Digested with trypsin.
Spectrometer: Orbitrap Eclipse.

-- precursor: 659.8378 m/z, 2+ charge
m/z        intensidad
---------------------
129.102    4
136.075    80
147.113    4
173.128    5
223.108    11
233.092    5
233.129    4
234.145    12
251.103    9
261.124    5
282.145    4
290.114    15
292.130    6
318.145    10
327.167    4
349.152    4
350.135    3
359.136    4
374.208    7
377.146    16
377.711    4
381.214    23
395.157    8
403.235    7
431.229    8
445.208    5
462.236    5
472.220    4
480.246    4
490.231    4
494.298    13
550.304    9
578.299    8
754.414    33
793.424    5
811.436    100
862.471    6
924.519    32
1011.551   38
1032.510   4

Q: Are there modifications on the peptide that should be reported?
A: No, nothing to report.

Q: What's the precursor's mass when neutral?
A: Multiplying (m/z − 1.00728) by 2 gives a neutral mass of 1317.661 Da.

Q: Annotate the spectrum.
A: [(129.102, "y1-H2O"), (136.075, "imm. Y"), (147.113, "y1"), (223.108, "SY-CO internal"), (233.092, "SY-H2O internal"), (233.129, "PY-CO internal"), (234.145, "y2"), (251.103, "SY internal"), (261.124, "PY internal"), (290.114, "b3-H2O"), (318.145, "GPY internal"), (374.208, "PYL internal"), (377.146, "b4-H2O"), (377.711, "y6^2+"), (381.214, "y3"), (395.157, "b4"), (431.229, "LGPY internal"), (490.231, "b5-H2O"), (494.298, "y4"), (754.414, "y6"), (793.424, "y7-H2O"), (811.436, "y7"), (924.519, "y8"), (1011.551, "y9")]

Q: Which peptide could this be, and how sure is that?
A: GSYSLGPYLFSK - 99%